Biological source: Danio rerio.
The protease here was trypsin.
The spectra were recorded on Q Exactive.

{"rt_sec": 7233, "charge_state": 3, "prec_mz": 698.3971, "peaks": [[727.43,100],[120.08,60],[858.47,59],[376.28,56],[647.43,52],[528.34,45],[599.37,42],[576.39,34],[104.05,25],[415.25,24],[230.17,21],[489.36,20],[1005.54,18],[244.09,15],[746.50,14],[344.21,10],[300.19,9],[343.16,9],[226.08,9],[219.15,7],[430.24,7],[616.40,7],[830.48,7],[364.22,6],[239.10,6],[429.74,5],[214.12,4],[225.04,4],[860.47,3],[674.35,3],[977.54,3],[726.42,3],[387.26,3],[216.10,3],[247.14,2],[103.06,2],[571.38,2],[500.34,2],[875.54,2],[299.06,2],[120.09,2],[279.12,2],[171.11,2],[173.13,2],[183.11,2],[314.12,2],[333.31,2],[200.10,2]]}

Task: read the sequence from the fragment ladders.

The precursor's neutral mass is 2092.169 Da, given m/z 698.3971 and charge 3+.

y series read C-terminus first; origin at water plus a proton (19.018):
y1 376.28: +357.26 = K(+229.16)
y2 489.36: +113.08 = L/I
y3 576.39: +87.03 = S
y4 647.43: +71.04 = A
y5 746.50: +99.07 = V
y6 875.54: +129.04 = E
From the final y ion to the full peptide (MH+): 1217.64 = unidentified residues

b series, reading in from the N-terminus, initial value a proton (1.007):
b1 344.21: +343.20 = N with the terminal +229.16
b2 415.25: +71.04 = A
b3 528.34: +113.09 = L/I
b4 599.37: +71.03 = A
b5 727.43: +128.06 = Q
b6 858.47: +131.04 = M
b7 1005.54: +147.07 = F

Between the cleavages of b 1005.54 and y 875.54, by the precursor mass: 213.10 = a gap that may be G + R, or N + V (this step gives no order)

The steps fix [TMT6plex]-NALAQMF[213.10 Da]EVASLK[TMT6plex], where a mass stands for residues that they leave open. L is written for L/I.

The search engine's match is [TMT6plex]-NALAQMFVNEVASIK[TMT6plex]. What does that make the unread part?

VN accounts for the 213.10 gap (calc. 213.111).
Calculated mass 2092.176 Da; observed 2092.169 Da.

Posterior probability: 99%
Explained peaks: 104.05 [Imm-M] | 120.08 [Imm-F] | 171.11 [internal-VA] | 200.10 [internal-AQ] | 214.12 [internal-VN] | 216.10 [internal-NE-CO] | 219.15 [internal-FV-CO] | 226.08 [internal-NE-H2O] | 230.17 [tag ion] | 244.09 [internal-NE] | 247.14 [internal-FV] | 279.12 [internal-MF] | 343.16 [internal-VNE] | 344.21 [b1] | 376.28 [y1] | 387.26 [a2] | 415.25 [b2] | 489.36 [y2] | 500.34 [a3] | 528.34 [b3] | 571.38 [a4] | 576.39 [y3] | 599.37 [b4] | 647.43 [y4] | 727.43 [b5] | 746.50 [y5] | 830.48 [a6] | 858.47 [b6] | 875.54 [y6] | 977.54 [a7] | 1005.54 [b7]